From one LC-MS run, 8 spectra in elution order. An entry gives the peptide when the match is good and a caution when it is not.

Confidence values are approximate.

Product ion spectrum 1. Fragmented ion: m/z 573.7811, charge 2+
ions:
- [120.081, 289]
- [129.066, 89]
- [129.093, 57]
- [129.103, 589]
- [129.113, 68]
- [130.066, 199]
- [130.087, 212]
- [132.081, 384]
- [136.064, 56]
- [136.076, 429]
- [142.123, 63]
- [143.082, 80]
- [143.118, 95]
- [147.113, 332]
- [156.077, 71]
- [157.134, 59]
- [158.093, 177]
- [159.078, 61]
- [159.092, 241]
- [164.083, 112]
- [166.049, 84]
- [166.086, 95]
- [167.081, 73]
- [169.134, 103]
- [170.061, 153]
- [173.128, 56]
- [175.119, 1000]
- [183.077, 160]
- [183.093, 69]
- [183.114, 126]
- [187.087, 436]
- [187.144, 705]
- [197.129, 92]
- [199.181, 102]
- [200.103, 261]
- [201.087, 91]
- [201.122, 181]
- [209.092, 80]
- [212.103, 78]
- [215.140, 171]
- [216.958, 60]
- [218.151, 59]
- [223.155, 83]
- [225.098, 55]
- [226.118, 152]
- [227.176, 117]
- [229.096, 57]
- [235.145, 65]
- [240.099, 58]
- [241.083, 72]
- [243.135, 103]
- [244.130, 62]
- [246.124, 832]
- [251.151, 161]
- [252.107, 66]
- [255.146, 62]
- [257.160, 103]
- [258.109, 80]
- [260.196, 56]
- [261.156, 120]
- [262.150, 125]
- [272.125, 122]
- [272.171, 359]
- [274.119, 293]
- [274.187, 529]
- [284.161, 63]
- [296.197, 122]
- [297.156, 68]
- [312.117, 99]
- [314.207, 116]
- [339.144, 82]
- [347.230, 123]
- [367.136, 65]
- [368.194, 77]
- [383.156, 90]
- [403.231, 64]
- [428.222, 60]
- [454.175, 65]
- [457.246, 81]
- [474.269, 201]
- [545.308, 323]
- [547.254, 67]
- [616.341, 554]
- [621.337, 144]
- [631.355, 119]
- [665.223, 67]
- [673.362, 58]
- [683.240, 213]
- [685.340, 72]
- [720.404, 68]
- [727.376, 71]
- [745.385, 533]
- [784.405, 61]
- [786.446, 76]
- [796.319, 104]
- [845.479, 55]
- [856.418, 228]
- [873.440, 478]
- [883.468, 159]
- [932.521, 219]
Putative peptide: SWQEAAAEVR
Confidence: confident, 99%
Modified residues: none; Bond coverage: 8 of 9; Organism: Proteus mirabilis
Ion assignments: 175.119: y1, 246.124: a2, 616.341: y6, 745.385: y7, 274.187: y2, 873.440: y8, 545.308: y5, 274.119: b2, 159.092: imm. W, 856.418: y8-NH3, 474.269: y4, 158.093: y1-NH3, 272.125: internal-EAA, 257.160: y2-NH3, 457.246: y4-NH3, 727.376: y7-H2O, 129.113: imm. R, 403.231: y3, 428.222: y8-H2O²⁺

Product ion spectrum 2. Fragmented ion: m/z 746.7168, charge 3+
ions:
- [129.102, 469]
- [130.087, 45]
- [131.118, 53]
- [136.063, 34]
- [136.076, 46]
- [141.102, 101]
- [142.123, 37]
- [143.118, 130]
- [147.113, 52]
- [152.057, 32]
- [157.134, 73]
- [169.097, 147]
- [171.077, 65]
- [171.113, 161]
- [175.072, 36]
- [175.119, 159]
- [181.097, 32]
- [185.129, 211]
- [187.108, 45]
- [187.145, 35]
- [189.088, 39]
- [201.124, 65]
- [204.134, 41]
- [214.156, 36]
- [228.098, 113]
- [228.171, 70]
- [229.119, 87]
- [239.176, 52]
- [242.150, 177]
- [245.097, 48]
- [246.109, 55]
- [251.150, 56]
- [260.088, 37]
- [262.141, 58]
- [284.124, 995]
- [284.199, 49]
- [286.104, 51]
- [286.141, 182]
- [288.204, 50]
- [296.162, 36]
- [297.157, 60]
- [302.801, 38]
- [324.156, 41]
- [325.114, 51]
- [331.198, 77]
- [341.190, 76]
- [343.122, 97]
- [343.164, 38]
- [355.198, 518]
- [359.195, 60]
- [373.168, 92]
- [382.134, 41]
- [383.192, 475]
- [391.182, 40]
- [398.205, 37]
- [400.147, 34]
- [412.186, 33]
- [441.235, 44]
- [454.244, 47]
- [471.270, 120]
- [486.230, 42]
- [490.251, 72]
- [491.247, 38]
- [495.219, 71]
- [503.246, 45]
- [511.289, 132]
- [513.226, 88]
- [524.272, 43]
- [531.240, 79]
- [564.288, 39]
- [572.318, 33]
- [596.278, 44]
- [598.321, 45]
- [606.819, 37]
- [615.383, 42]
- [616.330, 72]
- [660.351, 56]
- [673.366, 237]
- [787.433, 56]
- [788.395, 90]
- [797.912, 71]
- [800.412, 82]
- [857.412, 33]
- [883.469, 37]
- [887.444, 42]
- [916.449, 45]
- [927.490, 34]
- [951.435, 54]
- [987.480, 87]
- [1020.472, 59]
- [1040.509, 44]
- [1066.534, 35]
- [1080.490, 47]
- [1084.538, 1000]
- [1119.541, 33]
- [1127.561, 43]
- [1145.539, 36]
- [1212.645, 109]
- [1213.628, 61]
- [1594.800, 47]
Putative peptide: LGDSTGIPADVKPAQDTTPAQR
Confidence: confident, 99%
Modified residues: none; Bond coverage: 14 of 21; Organism: Proteus mirabilis
Ion assignments: 1084.538: y10, 284.124: internal-PAD, 383.192: internal-PADV, 673.366: y6, 286.141: b3, 171.113: b2, 175.119: y1, 511.289: internal-PADVK, 143.118: a2, 471.270: y4, 228.098: internal-STG-H2O, 1212.645: y11, 373.168: b4, 788.395: y7, 513.226: b6-H2O, 987.480: y9, 531.240: b6, 797.912: y15²⁺, 297.157: internal-PAQ, 359.195: internal-STGI, 246.109: internal-STG, 1594.800: y15, 454.244: y4-NH3, 916.449: y8, 503.246: a6, 260.088: internal-GDS, 398.205: internal-TPAQ, 606.819: y11²⁺, 1066.534: y10-H2O, 412.186: internal-PAQD, 572.318: y5
Probably co-isolated: LAVEESGM[Oxidation]GIVEDK (2+, m/z 746.86): 147.113: y1, 185.129: b2, 262.141: y2, 284.199: b3, 391.182: y3, 490.251: y4, 1080.490: y10

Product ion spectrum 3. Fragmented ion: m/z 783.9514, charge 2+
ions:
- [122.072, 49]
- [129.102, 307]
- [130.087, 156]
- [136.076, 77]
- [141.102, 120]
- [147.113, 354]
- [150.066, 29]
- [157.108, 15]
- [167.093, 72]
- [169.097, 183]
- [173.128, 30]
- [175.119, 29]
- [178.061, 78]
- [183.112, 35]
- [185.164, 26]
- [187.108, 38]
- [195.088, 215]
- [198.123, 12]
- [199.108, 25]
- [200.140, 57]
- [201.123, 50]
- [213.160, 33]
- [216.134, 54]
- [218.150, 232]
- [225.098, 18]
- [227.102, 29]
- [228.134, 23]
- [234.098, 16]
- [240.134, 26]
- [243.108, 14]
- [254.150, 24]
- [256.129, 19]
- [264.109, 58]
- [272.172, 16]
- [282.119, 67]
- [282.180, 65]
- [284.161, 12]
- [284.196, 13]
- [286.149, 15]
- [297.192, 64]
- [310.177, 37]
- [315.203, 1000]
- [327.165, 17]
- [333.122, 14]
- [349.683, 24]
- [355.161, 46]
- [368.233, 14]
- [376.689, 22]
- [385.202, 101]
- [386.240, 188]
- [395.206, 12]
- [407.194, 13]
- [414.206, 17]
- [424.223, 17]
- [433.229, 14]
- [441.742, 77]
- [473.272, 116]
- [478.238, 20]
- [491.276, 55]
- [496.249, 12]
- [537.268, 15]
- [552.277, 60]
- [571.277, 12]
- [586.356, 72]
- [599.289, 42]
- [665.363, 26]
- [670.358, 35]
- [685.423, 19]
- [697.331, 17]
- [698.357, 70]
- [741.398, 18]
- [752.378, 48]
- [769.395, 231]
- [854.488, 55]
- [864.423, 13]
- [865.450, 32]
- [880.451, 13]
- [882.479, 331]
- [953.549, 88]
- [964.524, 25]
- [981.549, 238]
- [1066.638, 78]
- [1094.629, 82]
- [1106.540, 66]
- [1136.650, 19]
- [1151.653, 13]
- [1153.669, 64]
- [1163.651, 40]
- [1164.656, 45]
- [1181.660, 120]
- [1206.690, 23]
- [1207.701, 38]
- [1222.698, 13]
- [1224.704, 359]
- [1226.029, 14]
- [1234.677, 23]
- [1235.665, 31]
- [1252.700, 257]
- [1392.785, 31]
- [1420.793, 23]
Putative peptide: REQGQVALVLSAPAK
Confidence: confident, 99%
Modified residues: none; Bond coverage: 12 of 14; Organism: Proteus mirabilis
Ion assignments: 315.203: y3, 1224.704: a12, 147.113: y1, 882.479: b8, 129.102: y1-H2O, 1252.700: b12, 981.549: b9, 218.150: y2, 769.395: b7, 386.240: y4, 169.097: internal-AP, 130.087: y1-NH3, 141.102: internal-AP-CO, 1181.660: b11, 473.272: y5, 385.202: b7²⁺, 953.549: a9, 1094.629: b10, 1066.638: a10, 441.742: b8²⁺, 586.356: y6, 698.357: b6, 1153.669: a11, 297.192: y3-H2O, 200.140: y2-H2O, 854.488: a8, 491.276: b9²⁺, 201.123: y2-NH3, 1164.656: b11-H2O isotope, 599.289: b5, 1163.651: b11-H2O, 670.358: a6, 213.160: internal-LV, 865.450: b8-NH3, 1392.785: y14-H2O, 1235.665: b12-NH3, 240.134: internal-APA, 185.164: internal-LV-CO, 964.524: b9-NH3, 1420.793: b14, 228.134: internal-QV, 376.689: b7-NH3²⁺, 256.129: internal-SAP, 685.423: y7, 741.398: a7, 414.206: b3, 327.165: internal-SAPA, 286.149: b2, 433.229: b8-NH3²⁺, 284.196: internal-VAL
Probably co-isolated: GHSLTSNMSISKPEQSIGANYK (3+, m/z 783.72): 195.088: b2, 282.119: b3, 310.177: y2, 395.206: b4, 496.249: b5, 552.277: y5, 665.363: y6, 880.451: y8, 1106.540: y10

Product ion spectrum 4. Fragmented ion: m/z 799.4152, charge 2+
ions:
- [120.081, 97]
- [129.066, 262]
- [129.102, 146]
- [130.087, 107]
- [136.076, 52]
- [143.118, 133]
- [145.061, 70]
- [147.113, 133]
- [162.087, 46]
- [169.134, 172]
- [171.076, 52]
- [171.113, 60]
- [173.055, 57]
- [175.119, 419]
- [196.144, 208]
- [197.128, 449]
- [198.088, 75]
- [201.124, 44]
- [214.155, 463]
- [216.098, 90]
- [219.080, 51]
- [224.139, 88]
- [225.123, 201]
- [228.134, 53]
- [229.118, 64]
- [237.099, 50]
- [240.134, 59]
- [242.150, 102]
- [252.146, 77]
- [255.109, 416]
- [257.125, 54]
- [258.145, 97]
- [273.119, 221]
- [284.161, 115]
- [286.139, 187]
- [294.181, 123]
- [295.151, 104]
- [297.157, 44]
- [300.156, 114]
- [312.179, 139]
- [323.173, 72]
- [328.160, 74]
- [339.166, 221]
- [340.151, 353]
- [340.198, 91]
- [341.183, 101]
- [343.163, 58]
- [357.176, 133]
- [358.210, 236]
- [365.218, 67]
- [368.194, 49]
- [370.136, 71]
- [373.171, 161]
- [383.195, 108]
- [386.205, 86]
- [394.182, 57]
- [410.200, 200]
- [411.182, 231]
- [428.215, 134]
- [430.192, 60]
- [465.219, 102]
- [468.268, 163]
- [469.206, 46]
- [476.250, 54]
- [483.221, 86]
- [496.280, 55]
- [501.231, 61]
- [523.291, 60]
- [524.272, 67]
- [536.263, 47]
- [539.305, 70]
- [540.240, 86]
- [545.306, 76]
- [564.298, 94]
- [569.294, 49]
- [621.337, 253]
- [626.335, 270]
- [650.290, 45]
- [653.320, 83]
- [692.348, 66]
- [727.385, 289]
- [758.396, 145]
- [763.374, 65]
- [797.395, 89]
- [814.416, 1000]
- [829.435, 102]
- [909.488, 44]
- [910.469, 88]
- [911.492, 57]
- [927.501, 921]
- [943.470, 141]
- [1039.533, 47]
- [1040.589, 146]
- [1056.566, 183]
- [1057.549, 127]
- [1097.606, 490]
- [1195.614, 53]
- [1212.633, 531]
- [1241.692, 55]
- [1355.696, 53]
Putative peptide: GASGIDGLLSTSAGVHR
Confidence: confident, 99%
Modified residues: none; Bond coverage: 14 of 16; Organism: Proteus mirabilis
Ion assignments: 814.416: y8, 927.501: y9, 1212.633: y12, 1097.606: y11, 175.119: y1, 255.109: b4-H2O, 727.385: y7, 626.335: y6, 129.066: b2, 358.210: a5, 273.119: b4, 286.139: internal-GID, 468.268: y4, 373.171: internal-SGID, 1040.589: y10, 312.179: y2, 143.118: internal-GI-CO, 295.151: y2-NH3, 258.145: internal-SGI, 216.098: b3, 797.395: y8-NH3, 910.469: y9-NH3, 386.205: b5, 483.221: b6-H2O, 540.240: b7-H2O, 653.320: b8-H2O, 198.088: b3-H2O, 145.061: internal-SG, 539.305: y5, 229.118: internal-ID, 501.231: b6, 171.113: internal-GI, 240.134: internal-SGI-H2O, 343.163: internal-GIDG, 173.055: internal-DG, 228.134: internal-AGV, 1195.614: y12-NH3, 368.194: b5-H2O, 909.488: y9-H2O, 201.124: internal-LS
Probably co-isolated: QIDAILNAHGAQAFK (2+, m/z 798.93): 147.113: y1, 242.150: b2, 294.181: y2, 357.176: b3, 365.218: y3, 428.215: b4, 621.337: y6, 758.396: y7, 829.435: y8, 943.470: y9, 1056.566: y10

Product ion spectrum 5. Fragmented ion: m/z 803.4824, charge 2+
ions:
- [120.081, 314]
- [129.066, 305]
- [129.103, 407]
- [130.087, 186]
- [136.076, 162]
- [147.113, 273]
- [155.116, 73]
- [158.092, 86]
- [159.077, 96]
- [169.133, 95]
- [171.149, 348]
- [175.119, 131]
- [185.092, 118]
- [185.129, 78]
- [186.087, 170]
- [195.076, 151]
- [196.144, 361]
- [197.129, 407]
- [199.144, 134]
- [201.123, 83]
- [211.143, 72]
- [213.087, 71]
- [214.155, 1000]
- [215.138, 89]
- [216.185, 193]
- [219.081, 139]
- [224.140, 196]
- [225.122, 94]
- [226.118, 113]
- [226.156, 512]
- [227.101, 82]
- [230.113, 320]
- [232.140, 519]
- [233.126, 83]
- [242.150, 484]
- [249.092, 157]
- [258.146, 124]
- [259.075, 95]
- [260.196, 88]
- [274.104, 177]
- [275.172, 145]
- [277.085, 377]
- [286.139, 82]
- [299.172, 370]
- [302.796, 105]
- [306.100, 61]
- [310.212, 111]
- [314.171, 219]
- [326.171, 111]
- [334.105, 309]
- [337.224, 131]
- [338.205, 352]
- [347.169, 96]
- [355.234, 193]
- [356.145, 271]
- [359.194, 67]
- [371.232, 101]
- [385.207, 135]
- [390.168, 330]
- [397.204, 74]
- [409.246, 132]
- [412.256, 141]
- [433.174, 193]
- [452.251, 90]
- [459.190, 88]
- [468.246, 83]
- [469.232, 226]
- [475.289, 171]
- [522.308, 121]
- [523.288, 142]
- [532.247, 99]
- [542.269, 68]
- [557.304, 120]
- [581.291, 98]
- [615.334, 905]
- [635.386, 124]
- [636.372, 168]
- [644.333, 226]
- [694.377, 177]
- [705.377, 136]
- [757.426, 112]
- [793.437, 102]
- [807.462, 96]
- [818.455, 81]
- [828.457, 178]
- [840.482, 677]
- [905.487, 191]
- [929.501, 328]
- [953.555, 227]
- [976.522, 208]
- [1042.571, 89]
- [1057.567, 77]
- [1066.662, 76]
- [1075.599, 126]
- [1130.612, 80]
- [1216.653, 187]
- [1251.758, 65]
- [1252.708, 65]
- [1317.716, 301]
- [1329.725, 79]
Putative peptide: QILANILPKPEELK
Confidence: confident, 99%
Modified residues: none; Bond coverage: 6 of 13; Organism: Proteus mirabilis
Ion assignments: 214.155: a2, 615.334: y5, 840.482: y7, 242.150: b2, 129.103: y1-H2O, 299.172: internal-LAN, 338.205: b3-NH3, 147.113: y1, 356.145: internal-PEE, 469.232: internal-PEEL, 224.140: b2-H2O, 355.234: b3, 130.087: y1-NH3, 694.377: internal-PKPEEL, 636.372: b6-NH3, 523.288: b5-NH3, 412.256: internal-ILAN, 409.246: b4-NH3, 337.224: b3-H2O, 635.386: b6-H2O, 522.308: b5-H2O, 371.232: y3-H2O, 581.291: internal-PKPEE, 225.122: b2-NH3, 452.251: internal-PKPE, 260.196: y2
Probably co-isolated: VVDAM[Oxidation]VASITESLQK (2+, m/z 803.92): 199.144: b2, 275.172: y2, 314.171: b3, 385.207: b4, 475.289: y4, 532.247: b5, 705.377: y6, 905.487: y8, 1075.599: y10

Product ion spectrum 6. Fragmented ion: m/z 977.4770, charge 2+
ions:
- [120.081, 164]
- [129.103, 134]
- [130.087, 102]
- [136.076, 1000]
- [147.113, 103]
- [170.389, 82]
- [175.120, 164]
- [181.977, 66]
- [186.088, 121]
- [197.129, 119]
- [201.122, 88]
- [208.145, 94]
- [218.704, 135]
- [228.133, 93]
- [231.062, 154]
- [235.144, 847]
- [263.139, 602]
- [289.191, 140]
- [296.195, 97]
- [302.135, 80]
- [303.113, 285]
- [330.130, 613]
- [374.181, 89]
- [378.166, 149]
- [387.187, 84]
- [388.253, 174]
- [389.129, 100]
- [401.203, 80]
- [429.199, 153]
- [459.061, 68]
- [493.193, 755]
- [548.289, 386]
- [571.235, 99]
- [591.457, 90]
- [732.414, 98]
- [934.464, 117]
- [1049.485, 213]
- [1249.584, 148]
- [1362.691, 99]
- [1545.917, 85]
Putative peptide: YVDDVITVDSDAIC[Carbamidomethyl]AAVK
Confidence: confident, 99%
Modified residues: carbamidomethylation on C14; Bond coverage: 10 of 17; Organism: Proteus mirabilis
Ion assignments: 136.076: imm. Y, 235.144: a2, 493.193: b4, 330.130: internal-VDD, 263.139: b2, 548.289: y5, 303.113: internal-C[Carbamidomethyl]AA, 1049.485: y10, 388.253: y4, 231.062: internal-DD, 429.199: internal-VDDV, 378.166: b3, 129.103: y1-H2O, 934.464: y9, 147.113: y1, 130.087: y1-NH3, 389.129: internal-DSDA, 1362.691: y13, 732.414: y7, 201.122: internal-TV, 387.187: internal-SDAI, 302.135: internal-VDS

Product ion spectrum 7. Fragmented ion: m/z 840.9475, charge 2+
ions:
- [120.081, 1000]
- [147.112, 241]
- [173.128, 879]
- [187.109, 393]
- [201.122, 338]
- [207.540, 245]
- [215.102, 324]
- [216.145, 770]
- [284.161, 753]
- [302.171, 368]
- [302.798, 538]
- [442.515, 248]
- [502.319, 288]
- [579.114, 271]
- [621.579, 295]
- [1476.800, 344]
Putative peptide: SLTVMNDVFTALLEK
Confidence: probable, 90%
Modified residues: none; Bond coverage: 4 of 14; Organism: Proteus mirabilis
Ion assignments: 120.081: imm. F, 173.128: a2, 284.161: b3-H2O, 187.109: internal-DV-CO, 302.171: b3, 201.122: b2, 215.102: internal-DV, 502.319: y4, 147.112: y1

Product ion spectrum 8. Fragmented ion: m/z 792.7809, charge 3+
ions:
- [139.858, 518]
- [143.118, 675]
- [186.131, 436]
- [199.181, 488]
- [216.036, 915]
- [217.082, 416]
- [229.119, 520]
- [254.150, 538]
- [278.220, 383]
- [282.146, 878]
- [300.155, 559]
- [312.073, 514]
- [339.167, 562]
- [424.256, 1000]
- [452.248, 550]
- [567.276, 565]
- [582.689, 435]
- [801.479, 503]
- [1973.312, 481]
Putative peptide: [Gln->pyro-Glu]-QGLGIDELLDAILLQAEVLELK
Confidence: possible, 60%
Ion assignments: 424.256: a5, 282.146: b3, 567.276: b6, 339.167: b4, 300.155: internal-LDA, 452.248: b5, 254.150: a3, 801.479: y7

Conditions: The study's record names Candida albicans and Proteus mirabilis HI4320. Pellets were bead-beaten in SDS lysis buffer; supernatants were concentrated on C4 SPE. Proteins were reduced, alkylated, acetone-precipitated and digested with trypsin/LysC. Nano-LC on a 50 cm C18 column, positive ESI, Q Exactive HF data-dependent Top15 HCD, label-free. Experimental condition: strain: HI4320; medium: KBM cell culture medium; treatment: none (unconditioned medium); time: 5 h. Digestion of the proteins employed trypsin. The instrument used was Q Exactive HF.